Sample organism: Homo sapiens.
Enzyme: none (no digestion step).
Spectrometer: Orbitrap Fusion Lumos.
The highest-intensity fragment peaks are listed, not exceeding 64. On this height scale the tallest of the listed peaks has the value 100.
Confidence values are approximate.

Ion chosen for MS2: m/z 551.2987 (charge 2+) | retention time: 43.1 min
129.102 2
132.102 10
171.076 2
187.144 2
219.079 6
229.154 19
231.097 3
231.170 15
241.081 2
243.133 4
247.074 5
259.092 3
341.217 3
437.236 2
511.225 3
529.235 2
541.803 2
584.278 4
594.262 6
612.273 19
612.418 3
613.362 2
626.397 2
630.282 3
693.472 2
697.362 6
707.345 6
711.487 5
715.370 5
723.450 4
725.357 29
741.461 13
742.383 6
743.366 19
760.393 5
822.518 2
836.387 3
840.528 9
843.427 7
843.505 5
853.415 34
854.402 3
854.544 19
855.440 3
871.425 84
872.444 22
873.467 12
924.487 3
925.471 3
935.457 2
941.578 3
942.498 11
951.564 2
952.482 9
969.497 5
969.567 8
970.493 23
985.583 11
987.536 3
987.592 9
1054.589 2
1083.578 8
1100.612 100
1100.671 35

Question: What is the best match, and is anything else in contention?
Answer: EENRTLQVL 99%

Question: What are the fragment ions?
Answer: 132.102 y1; 231.097 a2; 231.170 y2; 241.081 b2-H2O; 259.092 b2; 341.217 y3-H2O; 511.225 b4-H2O; 529.235 b4; 612.273 b5-H2O; 630.282 b5; 715.370 a6; 725.357 b6-H2O; 743.366 b6; 843.427 a7; 843.505 y7; 853.415 b7-H2O; 854.402 b7-NH3; 871.425 b7; 942.498 a8; 952.482 b8-H2O; 970.493 b8
Probable co-eluting peptide: DMLKRVEPL [z=2] - 229.154 y2; 247.074 b2; 613.362 y5; 741.461 y6; 854.544 y7; 985.583 y8